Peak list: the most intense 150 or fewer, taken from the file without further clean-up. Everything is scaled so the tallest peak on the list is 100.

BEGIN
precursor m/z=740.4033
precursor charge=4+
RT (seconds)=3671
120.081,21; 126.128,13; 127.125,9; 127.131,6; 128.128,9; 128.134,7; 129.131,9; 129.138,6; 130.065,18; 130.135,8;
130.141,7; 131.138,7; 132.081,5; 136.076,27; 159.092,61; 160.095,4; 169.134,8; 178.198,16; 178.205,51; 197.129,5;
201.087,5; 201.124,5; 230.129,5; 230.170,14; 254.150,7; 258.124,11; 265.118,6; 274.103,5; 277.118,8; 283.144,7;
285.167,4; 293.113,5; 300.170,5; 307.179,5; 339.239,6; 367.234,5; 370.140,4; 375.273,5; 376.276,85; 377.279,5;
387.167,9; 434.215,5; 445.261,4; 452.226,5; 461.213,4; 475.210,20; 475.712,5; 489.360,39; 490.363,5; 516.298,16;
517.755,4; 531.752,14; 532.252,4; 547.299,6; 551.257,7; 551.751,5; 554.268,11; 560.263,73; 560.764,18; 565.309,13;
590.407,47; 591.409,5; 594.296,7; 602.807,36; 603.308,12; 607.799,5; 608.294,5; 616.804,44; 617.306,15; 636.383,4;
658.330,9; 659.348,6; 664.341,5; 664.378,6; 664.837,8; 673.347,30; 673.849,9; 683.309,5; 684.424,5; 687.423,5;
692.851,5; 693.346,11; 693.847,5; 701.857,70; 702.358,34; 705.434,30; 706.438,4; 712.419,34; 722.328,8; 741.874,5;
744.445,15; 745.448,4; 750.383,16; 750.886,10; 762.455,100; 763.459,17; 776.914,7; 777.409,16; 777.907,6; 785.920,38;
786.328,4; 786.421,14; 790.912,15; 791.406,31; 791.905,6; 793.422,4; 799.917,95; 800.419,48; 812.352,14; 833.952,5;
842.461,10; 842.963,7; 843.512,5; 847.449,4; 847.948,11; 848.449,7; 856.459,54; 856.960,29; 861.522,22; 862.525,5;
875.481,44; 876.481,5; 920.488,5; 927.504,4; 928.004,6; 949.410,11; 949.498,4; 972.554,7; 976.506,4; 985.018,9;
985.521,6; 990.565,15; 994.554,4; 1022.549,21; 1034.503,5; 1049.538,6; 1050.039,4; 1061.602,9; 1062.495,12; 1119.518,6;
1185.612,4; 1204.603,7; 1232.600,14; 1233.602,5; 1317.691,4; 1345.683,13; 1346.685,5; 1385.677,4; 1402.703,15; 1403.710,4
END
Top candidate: QRGPDEEHLGILGPVIWAEVGDTIK[+229.1629]
Certainty: very strong
Mods: a TMT 6/10/11-plex tag on K25
Calculated monoisotopic mass: 2957.5814 Da
Matched intensity: 73%
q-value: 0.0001
Source protein: Ceruloplasmin (Cp, Q61147)
Location: 437-461
Taxon: Mus musculus
Order not fixed by the main ion series: Q1-R2, G3-D5
Fragment annotation:
762.455,y5
799.917,b15++
376.276,y1
560.263,b10++
701.857,b13++
159.092,W immonium
856.459,b16++
800.419,b15++ M+1
590.407,y3
616.804,b11++
489.360,y2
702.358,b13++ M+1
791.406,b15-NH3++
673.347,b12++
705.434,y4
856.960,b16++ M+1
861.522,y6
475.210,b8++
560.764,b10++ M+1
763.459,y5 M+1
750.383,b14++
790.912,b15-H2O++
617.306,b11++ M+1
1402.703,b13
744.445,y5-H2O
990.565,y7
1232.600,b11
531.752,b9++
230.170,cleaved tag
812.352,b7
1345.683,b12
126.128,reporter
1062.495,b9
693.346,b13-NH3++
258.124,int WA
554.268,b5
847.948,b16-NH3++
949.410,b8
750.886,b14++ M+1
129.131,reporter
127.125,reporter
673.849,b12++ M+1
387.167,int WAE
985.018,b18++
128.128,reporter
1061.602,y8
130.135,reporter
664.837,b12-NH3++
169.134,int PV-CO
128.134,reporter
254.150,int GPV
130.141,reporter
1204.603,a11
848.449,b16-NH3++ M+1
551.257,b10-H2O++
972.554,y7-H2O
131.138,reporter
1049.538,b19++
127.131,reporter
985.521,b18++ M+1
129.138,reporter
1119.518,b10
791.905,b15-NH3++ M+1
230.129,int WA-CO
490.363,y2 M+1
551.751,b10-NH3++
475.712,b8++ M+1
197.129,int PV
683.309,b6
862.525,y6 M+1
591.409,y3 M+1
377.279,y1 M+1
201.087,int AE
274.103,int GDT
843.512,y6-H2O
607.799,b11-H2O++
300.170,int IW
608.294,b11-NH3++
664.341,b12-H2O++
1346.685,b12 M+1
1034.503,a9
1233.602,b11 M+1
687.423,y4-H2O
367.234,int LGPV
693.847,b13-NH3++ M+1
692.851,b13-H2O++
1403.710,b13 M+1
847.449,b16-H2O++
1050.039,b19++ M+1
706.438,y4 M+1
1385.677,b13-NH3
1317.691,a12
160.095,W immonium M+1
285.167,b2
976.506,b18-NH3++
949.498,b17++
745.448,y5-H2O M+1
532.252,b9++ M+1

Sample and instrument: Sample source (organism): Mus musculus. Recorded for this sample: run type: fraction series; material: liver; genotype: Hlcs floxed; time: 24 h fasted; tmt mix: eGFP-injected control and iCre-injected Hlcs liver knockout; fraction: 1. Proteins were proteolysed with trypsin. Acquisition: HCD on Orbitrap Fusion Lumos.